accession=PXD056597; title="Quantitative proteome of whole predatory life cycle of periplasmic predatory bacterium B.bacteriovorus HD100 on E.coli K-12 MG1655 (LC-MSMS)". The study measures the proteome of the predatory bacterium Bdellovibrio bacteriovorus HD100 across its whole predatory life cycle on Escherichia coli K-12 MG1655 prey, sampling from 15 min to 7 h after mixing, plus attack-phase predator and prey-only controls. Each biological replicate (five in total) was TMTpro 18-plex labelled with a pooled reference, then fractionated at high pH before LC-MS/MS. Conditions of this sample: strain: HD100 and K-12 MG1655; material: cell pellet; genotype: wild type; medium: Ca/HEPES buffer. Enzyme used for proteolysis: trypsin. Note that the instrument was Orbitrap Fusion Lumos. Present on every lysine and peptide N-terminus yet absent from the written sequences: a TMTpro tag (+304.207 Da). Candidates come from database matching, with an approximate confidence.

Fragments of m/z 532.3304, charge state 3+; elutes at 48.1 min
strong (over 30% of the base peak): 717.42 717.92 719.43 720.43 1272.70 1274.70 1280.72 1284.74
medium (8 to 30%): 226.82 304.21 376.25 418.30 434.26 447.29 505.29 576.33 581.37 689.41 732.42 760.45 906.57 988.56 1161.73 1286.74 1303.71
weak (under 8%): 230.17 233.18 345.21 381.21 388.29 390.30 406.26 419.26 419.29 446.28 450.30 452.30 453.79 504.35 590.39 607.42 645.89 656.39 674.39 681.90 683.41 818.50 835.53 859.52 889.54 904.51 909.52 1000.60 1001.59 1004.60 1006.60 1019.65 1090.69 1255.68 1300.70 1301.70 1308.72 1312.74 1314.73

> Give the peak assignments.
y_3-NH3 719.43 | b_3 576.33 | y_2++ 304.21 | b_4 689.41 | b_5 760.45 | b_1 434.26 | y_5 906.57 | y_8++ 581.37 | b_2 505.29 | y_8 1161.73 | b_7 988.56 | b_6 859.52 | y_6 1019.65 | y_2 607.42 | y_7 1090.69 | y_2-NH3 590.39 | y_4 835.53 | y_4-NH3 818.50 | y_5-NH3 889.54 | y_5++ 453.79 | a_1 406.26

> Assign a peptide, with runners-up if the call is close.
EAALAVEKR 99%

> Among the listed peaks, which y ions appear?
y2, y4, y5, y6, y7 and y8.